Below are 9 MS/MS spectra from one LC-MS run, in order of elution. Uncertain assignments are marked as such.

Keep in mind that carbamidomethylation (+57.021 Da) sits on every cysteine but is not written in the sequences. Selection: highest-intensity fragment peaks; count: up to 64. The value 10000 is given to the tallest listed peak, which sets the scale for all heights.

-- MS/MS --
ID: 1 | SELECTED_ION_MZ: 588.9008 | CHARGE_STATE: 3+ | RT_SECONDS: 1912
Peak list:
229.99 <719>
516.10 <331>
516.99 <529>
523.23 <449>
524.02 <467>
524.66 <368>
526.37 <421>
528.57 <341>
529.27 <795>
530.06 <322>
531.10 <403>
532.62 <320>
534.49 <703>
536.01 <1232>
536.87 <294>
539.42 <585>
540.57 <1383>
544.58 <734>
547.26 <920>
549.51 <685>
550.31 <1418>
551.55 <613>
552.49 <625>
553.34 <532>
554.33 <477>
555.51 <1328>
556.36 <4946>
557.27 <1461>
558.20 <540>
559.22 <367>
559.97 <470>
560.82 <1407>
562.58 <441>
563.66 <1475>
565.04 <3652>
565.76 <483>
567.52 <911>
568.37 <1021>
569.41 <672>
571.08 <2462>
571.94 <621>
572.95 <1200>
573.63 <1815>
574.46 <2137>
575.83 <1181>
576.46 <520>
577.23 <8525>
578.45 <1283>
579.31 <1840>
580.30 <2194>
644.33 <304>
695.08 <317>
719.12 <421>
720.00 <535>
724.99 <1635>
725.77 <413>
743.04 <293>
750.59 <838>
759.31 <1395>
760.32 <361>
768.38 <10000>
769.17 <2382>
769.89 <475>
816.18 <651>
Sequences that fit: {"TQSSSCERDS(ph)PSTSR": "70%", "TQSS(ph)SCERDSPSTSR": "5%"}
The fragments leave the site open.
Fragment annotation, taking the likeliest candidate:
b2 229.99
y5-H2O 529.27
y5 547.26
y14^3 555.51
parent-H3PO4^3 556.36
b10-H3PO4^2 560.82
y12^2 724.99
y13-H2O^2 759.31
y13^2 768.38

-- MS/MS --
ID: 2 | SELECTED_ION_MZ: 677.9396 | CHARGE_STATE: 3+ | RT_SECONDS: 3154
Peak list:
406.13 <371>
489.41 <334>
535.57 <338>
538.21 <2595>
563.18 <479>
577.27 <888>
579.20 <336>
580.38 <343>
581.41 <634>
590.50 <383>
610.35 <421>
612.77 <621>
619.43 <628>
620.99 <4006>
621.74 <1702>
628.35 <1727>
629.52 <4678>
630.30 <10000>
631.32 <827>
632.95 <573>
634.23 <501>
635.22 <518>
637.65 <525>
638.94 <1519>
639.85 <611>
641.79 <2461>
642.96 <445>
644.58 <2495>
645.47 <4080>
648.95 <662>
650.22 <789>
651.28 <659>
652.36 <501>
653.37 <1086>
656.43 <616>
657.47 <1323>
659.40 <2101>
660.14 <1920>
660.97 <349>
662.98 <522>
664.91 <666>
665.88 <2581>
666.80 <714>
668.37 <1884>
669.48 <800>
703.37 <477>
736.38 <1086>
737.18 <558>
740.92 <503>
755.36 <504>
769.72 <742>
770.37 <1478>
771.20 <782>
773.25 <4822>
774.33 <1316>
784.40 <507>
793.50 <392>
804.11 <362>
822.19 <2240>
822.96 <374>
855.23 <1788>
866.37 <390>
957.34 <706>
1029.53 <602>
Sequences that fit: {"M(ox)GPSSSPIPSPS(ph)PS(ph)PTDSK": "35%", "M(ox)GPSSSPIPSPS(ph)PSPTDS(ph)K": "30%", "M(ox)GPSSSPIPSPS(ph)PSPT(ph)DSK": "10%"}
The fragments leave the site open.
Fragment annotation, taking the likeliest candidate:
y9^2 538.21
b6 563.18
y11^2 630.30
parent-H3PO4^3 645.47
b7 or b13^2 660.14
b8-H2O 755.36
b8 773.25
b8 M+1 774.33
y15^2 822.19
b10 957.34

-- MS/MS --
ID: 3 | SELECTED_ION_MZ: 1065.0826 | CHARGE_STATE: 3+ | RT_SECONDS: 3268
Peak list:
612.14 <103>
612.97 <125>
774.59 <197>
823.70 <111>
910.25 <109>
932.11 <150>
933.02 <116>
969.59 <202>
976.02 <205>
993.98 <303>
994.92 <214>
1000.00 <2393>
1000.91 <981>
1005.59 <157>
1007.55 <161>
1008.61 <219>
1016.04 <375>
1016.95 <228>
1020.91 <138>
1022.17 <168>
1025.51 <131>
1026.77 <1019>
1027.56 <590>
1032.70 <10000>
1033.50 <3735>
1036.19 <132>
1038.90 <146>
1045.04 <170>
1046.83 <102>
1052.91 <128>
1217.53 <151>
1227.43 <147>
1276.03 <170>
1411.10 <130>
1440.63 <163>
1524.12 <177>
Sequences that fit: {"GLMAGGRPEGQYS(ph)EDEDT(ph)DTEEYREAK": "55%", "GLMAGGRPEGQYS(ph)EDEDTDT(ph)EEYREAK": "15%"}
The fragments leave the site open.
Fragment annotation, taking the likeliest candidate:
y25-H3PO4^3 976.02
parent-H3PO4^3 1032.70

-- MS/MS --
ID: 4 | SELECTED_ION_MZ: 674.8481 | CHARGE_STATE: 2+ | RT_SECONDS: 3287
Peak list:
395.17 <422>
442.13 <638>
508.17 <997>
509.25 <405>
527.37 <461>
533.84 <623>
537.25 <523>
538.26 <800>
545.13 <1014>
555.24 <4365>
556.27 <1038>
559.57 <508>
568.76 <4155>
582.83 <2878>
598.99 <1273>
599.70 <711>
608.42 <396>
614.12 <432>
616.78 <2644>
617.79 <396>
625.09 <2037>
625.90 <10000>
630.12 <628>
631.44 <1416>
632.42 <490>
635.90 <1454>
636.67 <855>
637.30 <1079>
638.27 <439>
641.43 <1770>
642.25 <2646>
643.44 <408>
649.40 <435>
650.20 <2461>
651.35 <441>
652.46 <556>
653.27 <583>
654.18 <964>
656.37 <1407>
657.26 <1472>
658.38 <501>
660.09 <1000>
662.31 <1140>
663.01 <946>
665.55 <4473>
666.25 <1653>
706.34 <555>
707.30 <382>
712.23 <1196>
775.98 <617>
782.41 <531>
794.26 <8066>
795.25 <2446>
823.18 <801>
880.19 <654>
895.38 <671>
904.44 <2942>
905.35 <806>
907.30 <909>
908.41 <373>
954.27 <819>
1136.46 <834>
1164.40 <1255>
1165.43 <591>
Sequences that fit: {"VITQIPGATS(ph)PGK": "80%", "VITQIPGAT(ph)SPGK": "15%"}
The fragments leave the site open.
From protein: G protein-regulated inducer of neurite outgrowth 1 (Gprin1, Q3UNH4)
Protein positions: 567-579
Fragment annotation, taking the likeliest candidate:
b4 442.13
a5 527.37
b5-H2O 537.25
b5-NH3 538.26
b5 555.24
b5 M+1 556.27
y11^2 568.76
parent-H3PO4^2 625.90
b6 652.46
parent-H2O^2 665.55
y8 794.26
y8 M+1 795.25
y9 907.30
y9 M+1 908.41
y11 1136.46

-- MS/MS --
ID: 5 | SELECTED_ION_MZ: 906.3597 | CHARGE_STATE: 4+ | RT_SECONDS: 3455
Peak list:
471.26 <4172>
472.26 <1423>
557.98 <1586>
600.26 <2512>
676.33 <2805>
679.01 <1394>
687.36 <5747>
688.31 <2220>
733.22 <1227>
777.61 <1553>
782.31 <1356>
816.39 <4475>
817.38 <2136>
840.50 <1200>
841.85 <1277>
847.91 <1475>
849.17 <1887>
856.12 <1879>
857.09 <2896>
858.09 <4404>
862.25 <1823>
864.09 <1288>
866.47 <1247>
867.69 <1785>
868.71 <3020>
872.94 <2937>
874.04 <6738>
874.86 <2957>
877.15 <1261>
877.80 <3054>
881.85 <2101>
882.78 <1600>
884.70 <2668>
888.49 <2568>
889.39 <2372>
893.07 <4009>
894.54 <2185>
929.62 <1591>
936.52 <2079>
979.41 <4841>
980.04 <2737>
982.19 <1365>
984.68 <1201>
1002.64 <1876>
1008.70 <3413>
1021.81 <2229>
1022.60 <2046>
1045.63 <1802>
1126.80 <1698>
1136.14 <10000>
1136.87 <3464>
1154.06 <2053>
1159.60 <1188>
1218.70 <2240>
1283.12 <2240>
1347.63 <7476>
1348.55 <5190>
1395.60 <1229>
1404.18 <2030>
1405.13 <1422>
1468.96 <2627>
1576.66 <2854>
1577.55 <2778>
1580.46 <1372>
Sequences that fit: {"EADEEDS(ph)DEETSYPERSEQEEELESEPGVAK": "40%", "EADEEDSDEETSY(ph)PERSEQEEELESEPGVAK": "20%", "EADEEDSDEETS(ph)YPERSEQEEELESEPGVAK": "20%", "EADEEDSDEET(ph)SYPERSEQEEELESEPGVAK": "15%"}
The fragments leave the site open.
From protein: Mitochondrial transcription rescue factor 1 (Mtres1, Q9CQF4)
Protein positions: 100-130
Fragment annotation, taking the likeliest candidate:
y5 471.26
y5 M+1 472.26
y6 600.26
y7 687.36
y7 M+1 688.31
y8 816.39
y8 M+1 817.38
y22^3 841.85
b7 856.12
parent-H3PO4^4 881.85
y9 929.62
b16^2 982.19
b19^2 1154.06
b20^2 1218.70
b21^2 1283.12
b22^2 1347.63
b23^2 1404.18
b24^2 1468.96
b26^2 1576.66
b13 1580.46

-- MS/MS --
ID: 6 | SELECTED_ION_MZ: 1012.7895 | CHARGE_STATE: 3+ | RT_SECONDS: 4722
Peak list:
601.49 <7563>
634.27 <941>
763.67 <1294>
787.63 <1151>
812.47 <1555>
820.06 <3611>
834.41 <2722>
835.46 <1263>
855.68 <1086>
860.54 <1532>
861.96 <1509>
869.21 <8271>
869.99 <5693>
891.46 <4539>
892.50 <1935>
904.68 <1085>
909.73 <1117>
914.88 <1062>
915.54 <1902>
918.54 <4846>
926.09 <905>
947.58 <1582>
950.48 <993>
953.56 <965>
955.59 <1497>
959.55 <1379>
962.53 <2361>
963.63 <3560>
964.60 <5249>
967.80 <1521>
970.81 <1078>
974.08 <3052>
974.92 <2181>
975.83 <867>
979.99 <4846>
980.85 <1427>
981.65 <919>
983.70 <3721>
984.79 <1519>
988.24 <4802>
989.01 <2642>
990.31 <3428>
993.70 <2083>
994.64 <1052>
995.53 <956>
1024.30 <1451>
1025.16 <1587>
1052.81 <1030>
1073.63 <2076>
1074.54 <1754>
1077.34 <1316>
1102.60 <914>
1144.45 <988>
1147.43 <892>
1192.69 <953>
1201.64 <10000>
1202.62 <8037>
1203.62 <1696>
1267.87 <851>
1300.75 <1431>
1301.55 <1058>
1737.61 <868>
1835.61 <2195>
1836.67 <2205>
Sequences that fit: {"YAAS(ph)DS(ph)EPERDELLVPAAAGPYATVQR": "85%"}
Monoisotopic mass: 3035.3315 Da
From protein: Caskin-1 (Caskin1, Q6P9K8)
Protein positions: 888-914
Fragment annotation:
y12^2 601.49
b13^2 812.47
b14-H3PO4^2 820.06
y7 834.41
y7 M+1 835.46
y23^3 855.68
b14^2 or b15-H3PO4^2 869.21
y8 891.46
y8 M+1 892.50
b15^2 918.54
b17-H3PO4^2 953.56
y9 962.53
parent-H3PO4^3 979.99
b19^2 1073.63
y20^2 1077.34
y12 1201.64
y12 M+1 1202.62
b23^2 1267.87
y13 1300.75
y13 M+1 1301.55
b15 1835.61
b15 M+1 1836.67

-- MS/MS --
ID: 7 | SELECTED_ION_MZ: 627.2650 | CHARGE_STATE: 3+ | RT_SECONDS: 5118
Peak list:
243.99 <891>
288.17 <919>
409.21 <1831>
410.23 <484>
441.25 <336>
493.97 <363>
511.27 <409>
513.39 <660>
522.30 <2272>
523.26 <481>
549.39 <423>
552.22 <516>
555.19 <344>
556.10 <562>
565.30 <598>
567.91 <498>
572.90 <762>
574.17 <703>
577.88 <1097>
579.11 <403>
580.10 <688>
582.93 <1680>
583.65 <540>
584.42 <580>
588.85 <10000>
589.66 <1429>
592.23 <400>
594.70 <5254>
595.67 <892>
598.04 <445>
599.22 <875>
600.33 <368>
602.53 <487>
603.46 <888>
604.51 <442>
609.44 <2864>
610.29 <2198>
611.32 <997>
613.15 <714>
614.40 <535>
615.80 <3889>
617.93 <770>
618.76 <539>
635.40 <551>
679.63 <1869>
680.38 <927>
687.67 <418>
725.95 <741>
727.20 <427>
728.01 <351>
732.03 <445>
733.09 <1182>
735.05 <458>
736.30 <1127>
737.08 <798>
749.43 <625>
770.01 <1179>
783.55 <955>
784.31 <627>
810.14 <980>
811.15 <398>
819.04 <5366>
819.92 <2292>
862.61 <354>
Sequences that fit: {"DQATS(ph)MS(ph)HINLLFSR": "60%", "DQAT(ph)SMS(ph)HINLLFSR": "25%", "DQAT(ph)S(ph)MSHINLLFSR": "10%"}
The fragments leave the site open.
From protein: Family with sequence similarity 171, member A1 (Fam171a1, A2ATK9)
Protein positions: 354-368
Fragment annotation, taking the likeliest candidate:
b2 243.99
y3 409.21
y3 M+1 410.23
y4 522.30
y4 M+1 523.26
b10-H3PO4^2 574.17
b5 or y14-H2O^3 582.93
y14^3 588.85
parent-H3PO4^3 594.70
y5 635.40
b11^2 679.63
y11^2 733.09
b12^2 736.30
y6 749.43
y13-H3PO4^2 770.01
y12^2 783.55
b13^2 or y13-H2O^2 810.14
y13^2 819.04
y7 862.61

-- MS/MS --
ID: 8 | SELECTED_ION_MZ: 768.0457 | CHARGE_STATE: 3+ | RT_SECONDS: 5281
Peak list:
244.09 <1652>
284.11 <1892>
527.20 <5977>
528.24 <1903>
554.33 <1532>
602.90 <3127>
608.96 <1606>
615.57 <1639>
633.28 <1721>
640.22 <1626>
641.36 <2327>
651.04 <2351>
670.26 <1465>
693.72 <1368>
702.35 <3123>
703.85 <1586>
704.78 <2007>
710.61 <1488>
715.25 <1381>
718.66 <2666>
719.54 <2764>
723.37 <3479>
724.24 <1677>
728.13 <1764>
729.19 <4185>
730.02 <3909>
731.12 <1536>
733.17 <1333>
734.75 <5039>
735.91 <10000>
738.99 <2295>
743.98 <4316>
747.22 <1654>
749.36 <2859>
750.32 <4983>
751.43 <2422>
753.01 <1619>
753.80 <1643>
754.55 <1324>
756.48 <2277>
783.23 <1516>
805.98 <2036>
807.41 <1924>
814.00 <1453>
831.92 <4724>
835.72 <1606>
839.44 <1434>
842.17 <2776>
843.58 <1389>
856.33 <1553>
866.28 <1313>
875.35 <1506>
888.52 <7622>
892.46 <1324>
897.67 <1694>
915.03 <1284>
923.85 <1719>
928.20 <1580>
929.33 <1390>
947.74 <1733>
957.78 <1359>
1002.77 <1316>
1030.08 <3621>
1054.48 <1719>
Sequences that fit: {"LSS(ph)GEGPVLANVSELELPADPK": "45%", "LS(ph)SGEGPVLANVSELELPADPK": "35%", "LSSGEGPVLANVS(ph)ELELPADPK": "10%"}
The fragments leave the site open.
From protein: Fibroblast growth factor receptor 3 (Fgfr3, Q61851)
Protein positions: 437-458
Fragment annotation, taking the likeliest candidate:
y2 244.09
y5 527.20
y5 M+1 528.24
b12^2 602.90
y6 640.22
b15-H3PO4^2 718.66
b16-H3PO4^2 783.23
b8 807.41
b16^2 831.92
b17-H3PO4^2 839.44
y17^2 875.35
b17^2 888.52
b20^2 1030.08

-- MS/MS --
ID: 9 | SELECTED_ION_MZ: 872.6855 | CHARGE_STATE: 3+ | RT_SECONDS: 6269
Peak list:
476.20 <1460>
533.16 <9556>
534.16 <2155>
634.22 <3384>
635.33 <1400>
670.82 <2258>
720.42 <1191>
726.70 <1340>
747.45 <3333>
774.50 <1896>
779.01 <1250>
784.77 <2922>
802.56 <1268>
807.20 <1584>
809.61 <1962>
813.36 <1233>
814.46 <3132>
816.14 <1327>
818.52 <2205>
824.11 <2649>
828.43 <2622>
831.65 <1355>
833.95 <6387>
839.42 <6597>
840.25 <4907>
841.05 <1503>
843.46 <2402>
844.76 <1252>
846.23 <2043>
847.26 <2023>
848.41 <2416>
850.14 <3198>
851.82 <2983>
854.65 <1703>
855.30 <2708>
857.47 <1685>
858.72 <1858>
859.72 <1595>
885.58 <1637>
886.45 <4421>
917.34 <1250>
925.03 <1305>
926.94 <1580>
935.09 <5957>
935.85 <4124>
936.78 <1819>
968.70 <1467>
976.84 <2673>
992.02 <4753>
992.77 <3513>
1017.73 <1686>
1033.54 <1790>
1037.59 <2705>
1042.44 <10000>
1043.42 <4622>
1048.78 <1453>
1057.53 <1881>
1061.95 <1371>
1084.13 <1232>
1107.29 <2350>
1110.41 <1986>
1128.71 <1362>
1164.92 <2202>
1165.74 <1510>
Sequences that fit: {"YVEDTDGS(ph)S(ph)PEDLMAVLTGAEEK": "55%", "YVEDT(ph)DGSS(ph)PEDLMAVLTGAEEK": "25%", "YVEDT(ph)DGS(ph)SPEDLMAVLTGAEEK": "5%"}
The fragments leave the site open.
From protein: Reticulon-3 (Rtn3, Q9ES97)
Protein positions: 589-611
Fragment annotation, taking the likeliest candidate:
y4 476.20
y5 533.16
y5 M+1 534.16
y6 634.22
y6 M+1 635.33
b11^2 670.82
y7 747.45
b13^2 784.77
y8-H2O 828.43
y8 846.23
b14^2 850.14
y9 917.34
b16^2 935.09
b17^2 992.02
b18^2 1042.44
b20-H3PO4^2 1057.53

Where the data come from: The biological source of the sample is Mus musculus. Recorded for this sample: material: hippocampus; time: 9 months of age; extract: TiO2-enriched phosphopeptides. The sample was digested using trypsin. The measurements used LTQ Orbitrap Elite as the mass spectrometer and CID for fragmentation. Expect fragment mass errors of up to 0.5 m/z.